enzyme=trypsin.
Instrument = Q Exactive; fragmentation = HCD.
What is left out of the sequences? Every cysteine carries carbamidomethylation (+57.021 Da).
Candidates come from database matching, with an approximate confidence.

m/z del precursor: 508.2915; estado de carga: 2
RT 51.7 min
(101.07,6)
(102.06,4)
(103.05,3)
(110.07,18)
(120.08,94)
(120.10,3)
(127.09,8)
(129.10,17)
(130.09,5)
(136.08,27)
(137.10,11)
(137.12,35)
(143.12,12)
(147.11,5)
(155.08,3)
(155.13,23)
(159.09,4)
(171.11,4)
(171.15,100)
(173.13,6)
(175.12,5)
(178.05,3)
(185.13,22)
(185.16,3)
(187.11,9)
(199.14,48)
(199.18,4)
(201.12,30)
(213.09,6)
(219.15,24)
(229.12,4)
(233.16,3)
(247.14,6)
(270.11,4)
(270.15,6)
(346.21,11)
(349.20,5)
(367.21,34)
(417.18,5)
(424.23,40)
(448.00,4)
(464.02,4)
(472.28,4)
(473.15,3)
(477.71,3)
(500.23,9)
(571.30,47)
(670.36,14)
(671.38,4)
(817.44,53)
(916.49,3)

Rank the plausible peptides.
VVFVFGPDK[Label:13C(6)15N(2)], probability 99%

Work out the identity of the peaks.
| m/z | ion |
|---|---|
| 120.08 | imm(F) |
| 127.09 | internal-GP-CO |
| 137.12 | y1-H2O |
| 155.08 | internal-GP |
| 155.13 | y1 |
| 171.15 | a2 |
| 199.14 | b2 |
| 213.09 | internal-PD |
| 219.15 | internal-VF-CO |
| 247.14 | internal-VF |
| 270.11 | internal-GPD |
| 270.15 | y2 |
| 346.21 | b3 |
| 349.20 | y3-H2O |
| 367.21 | y3 |
| 417.18 | internal-FGPD |
| 424.23 | y4 |
| 571.30 | y5 |
| 670.36 | y6 |
| 817.44 | y7 |
| 916.49 | y8 |

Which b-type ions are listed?
b2 and b3.

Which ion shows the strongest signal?
That peak, m/z 171.15, is a2: the first 2 residues (VV), charge 1+, minus CO.

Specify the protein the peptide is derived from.
Peroxiredoxin-6 (PRDX6, P30041, Homo sapiens), residues 133 to 141.

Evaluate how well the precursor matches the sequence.
Taking 508.2888 as the calculated m/z, the error equals +5.4 ppm.